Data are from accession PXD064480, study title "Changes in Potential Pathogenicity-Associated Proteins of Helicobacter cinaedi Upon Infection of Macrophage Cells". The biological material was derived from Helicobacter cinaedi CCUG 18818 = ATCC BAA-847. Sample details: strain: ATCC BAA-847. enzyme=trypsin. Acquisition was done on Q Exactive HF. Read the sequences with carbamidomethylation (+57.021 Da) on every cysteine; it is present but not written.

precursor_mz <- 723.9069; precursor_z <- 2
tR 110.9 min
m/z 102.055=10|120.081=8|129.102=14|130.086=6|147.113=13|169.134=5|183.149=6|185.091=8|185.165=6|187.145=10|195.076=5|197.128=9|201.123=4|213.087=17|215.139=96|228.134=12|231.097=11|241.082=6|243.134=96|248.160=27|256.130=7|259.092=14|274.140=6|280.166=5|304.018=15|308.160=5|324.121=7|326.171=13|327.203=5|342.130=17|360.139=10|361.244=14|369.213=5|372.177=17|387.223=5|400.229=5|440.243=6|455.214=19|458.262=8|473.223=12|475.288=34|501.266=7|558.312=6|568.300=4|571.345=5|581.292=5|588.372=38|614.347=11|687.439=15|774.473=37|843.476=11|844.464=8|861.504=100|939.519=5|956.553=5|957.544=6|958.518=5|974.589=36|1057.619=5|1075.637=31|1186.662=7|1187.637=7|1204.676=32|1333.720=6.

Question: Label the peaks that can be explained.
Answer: 147.113 = y_1; 248.160 = y_2; 361.244 = y_3; 475.288 = y_4; 588.372 = y_5; 687.439 = y_6; 774.473 = y_7; 861.504 = y_8; 974.589 = y_9; 1075.637 = y_10; 1204.676 = y_11; 1333.720 = y_12; 243.134 = b_2; 372.177 = b_3; 473.223 = b_4; 129.102 = y_1-H2O; 130.086 = y_1-NH3; 458.262 = y_4-NH3; 571.345 = y_5-NH3; 1057.619 = y_10-H2O; 1186.662 = y_11-H2O; 455.214 = b_4-H2O; 568.300 = b_5-H2O; 215.139 = a_2; 201.123 = int(LS); 213.087 = int(ET-H2O); 228.134 = int(LN); 231.097 = int(ET); 241.082 = int(EE-H2O); 256.130 = int(SSV-H2O); 259.092 = int(EE); 274.140 = int(SSV); 327.203 = int(VLN); 342.130 = int(EET-H2O); 360.139 = int(EET); 387.223 = int(LSSV); 102.055 = Imm-E

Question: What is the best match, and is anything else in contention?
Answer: LEETLSSVLNLTK 0.99